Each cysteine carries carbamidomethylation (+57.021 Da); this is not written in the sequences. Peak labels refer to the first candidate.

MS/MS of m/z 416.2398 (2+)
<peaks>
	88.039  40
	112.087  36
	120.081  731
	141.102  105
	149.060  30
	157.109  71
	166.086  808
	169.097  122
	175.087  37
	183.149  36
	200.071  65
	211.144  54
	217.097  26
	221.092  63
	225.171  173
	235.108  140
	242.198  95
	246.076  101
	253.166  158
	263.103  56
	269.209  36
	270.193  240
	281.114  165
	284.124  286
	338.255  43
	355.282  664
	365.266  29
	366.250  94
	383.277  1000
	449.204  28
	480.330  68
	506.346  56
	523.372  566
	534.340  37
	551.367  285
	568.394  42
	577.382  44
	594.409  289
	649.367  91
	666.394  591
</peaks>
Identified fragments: y1 166.086, y2 281.114, y4 449.204, b2 270.193, b3 383.277, b4 480.330, b5 551.367, b6 666.394, y2-H2O 263.103, b2-NH3 253.166, b3-H2O 365.266, b3-NH3 366.250, b5-NH3 534.340, b6-NH3 649.367, a2 242.198, a3 355.282, a5 523.372, PA-CO internal 141.102, PA internal 169.097, IP-CO internal 183.149, IP internal 211.144, PAD internal 284.124, imm D 88.039, imm R-NH3 112.087, imm F 120.081
Best hit: RLIPADF
Assignment confidence: 99%
Competing matches: n/a
Mods: none
Theoretical neutral mass: 830.4650 Da
Precursor mass error: +0.0 ppm
Bond coverage: 5 of 6
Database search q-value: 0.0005
Cleavage: one end was not made by the enzyme
Residues whose order the peaks leave open: R1-L2

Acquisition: Source organism: Caenorhabditis elegans. Experimental condition: strain: syp-4::ha(ie29); gfp::cosa-1(meIs8); genotype: HA-tagged SYP-4, GFP-tagged COSA-1; material: meiotic nuclei from germline; time: young adult (48 hours after L1); medium: peptone-enriched nematode growth medium with E. coli OP50; treatment: bait: anti-HA antibody (SYP-4::HA); extract: anti-HA immunoprecipitation, in-gel digestion. The protease here was chymotrypsin.